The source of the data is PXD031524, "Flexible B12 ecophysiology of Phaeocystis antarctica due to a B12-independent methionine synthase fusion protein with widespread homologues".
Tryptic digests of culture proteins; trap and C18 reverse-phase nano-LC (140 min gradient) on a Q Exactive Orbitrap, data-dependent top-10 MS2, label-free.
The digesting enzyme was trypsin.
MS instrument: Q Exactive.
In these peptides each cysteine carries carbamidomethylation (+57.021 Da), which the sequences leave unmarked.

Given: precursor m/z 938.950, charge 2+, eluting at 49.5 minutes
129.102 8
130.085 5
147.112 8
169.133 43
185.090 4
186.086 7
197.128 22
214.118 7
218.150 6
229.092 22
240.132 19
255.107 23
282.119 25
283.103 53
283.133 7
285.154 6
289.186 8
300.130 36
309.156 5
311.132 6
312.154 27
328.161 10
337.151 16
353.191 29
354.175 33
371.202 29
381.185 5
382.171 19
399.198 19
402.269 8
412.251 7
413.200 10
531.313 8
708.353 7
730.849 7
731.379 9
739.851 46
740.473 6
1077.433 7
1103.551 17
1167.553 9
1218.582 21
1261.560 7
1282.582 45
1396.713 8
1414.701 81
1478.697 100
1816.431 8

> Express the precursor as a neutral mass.
With 1.00728 as the proton mass, (m/z − 1.00728) × 2 = 1875.885 Da.

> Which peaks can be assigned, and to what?
147.112: y1 +K, 218.150: y2 +A, 289.186: y3 +A, 402.269: y4 +L, 531.313: y5 +Q[+0.9840], 1167.553: y11, 1282.582: y12 +D, 1478.697: y14 +PV, 739.851: y14²⁺, 186.086: b2 +AN, 300.130: b4 +GG, 399.198: b5 +V, 129.102: y1-H2O, 130.085: y1-NH3, 1103.551: y11-CH4SO, 1218.582: y12-CH4SO, 1414.701: y14-CH4SO, 730.849: y14-H2O²⁺, 282.119: b4-H2O, 283.103: b4-NH3, 381.185: b5-H2O, 382.171: b5-NH3, 371.202: a5, 169.133: internal-VP-CO, 197.128: internal-VP, 214.118: internal-GGV, 229.092: internal-NGG, 312.154: internal-PVD, 328.161: internal-NGGV, 413.200: internal-PVDT

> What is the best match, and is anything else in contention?
ANGGVPVDTSM[+15.9949]TAEQ[+0.9840]LAAK - confident

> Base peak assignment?
The peak at m/z 1478.697 belongs to y14, i.e. the last 14 residues (PVDTSMTAEQLAAK), charge 1+.

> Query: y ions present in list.
y1, y2, y3, y4, y5, y11, y12 and y14.

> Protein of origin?
Uncharacterized protein (PANT1444_LOCUS8361, A0A7S0HLR3), residues 124 to 142.

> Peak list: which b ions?
b2, b4 and b5.